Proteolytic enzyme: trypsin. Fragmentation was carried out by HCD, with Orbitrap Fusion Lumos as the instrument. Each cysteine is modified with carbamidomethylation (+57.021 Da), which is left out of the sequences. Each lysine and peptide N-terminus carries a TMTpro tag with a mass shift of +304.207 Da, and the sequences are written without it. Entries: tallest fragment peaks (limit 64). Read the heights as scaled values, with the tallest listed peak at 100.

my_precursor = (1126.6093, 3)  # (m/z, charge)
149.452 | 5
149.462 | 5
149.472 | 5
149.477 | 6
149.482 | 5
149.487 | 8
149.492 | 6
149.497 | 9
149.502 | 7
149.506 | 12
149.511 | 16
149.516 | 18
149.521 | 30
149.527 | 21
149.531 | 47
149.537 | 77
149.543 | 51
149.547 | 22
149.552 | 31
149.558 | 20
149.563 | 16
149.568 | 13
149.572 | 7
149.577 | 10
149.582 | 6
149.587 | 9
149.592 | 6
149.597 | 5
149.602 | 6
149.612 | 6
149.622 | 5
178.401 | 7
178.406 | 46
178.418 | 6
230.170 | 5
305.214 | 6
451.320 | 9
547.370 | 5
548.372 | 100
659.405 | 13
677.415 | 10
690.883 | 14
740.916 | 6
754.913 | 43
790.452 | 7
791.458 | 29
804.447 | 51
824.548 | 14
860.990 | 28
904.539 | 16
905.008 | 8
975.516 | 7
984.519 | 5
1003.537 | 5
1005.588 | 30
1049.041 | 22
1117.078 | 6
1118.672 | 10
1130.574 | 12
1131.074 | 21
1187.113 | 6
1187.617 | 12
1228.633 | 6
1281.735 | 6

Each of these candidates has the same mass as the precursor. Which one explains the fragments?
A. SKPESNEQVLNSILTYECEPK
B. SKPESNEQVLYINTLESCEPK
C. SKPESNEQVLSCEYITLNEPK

SKPESNEQVLSCEYITLNEPK (C). Number of matched b and y ions: 8 for A, 8 for B and 17 for C.

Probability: 0.99
Ions assigned: [(451.320, "y1"), (548.372, "y2"), (677.415, "y3"), (791.458, "y4"), (904.539, "y5"), (1005.588, "y6"), (1118.672, "y7"), (1281.735, "y8"), (824.548, "b2"), (690.883, "b7++"), (754.913, "b8++"), (804.447, "b9++"), (860.990, "b10++"), (984.519, "b12++"), (1049.041, "b13++"), (1130.574, "b14++"), (1187.113, "b15++"), (659.405, "y3-H2O"), (975.516, "b12-H2O++"), (1228.633, "b16-H2O++"), (305.214, "intact tag"), (1131.074, "b14++ 13C"), (1187.617, "b15++ 13C")]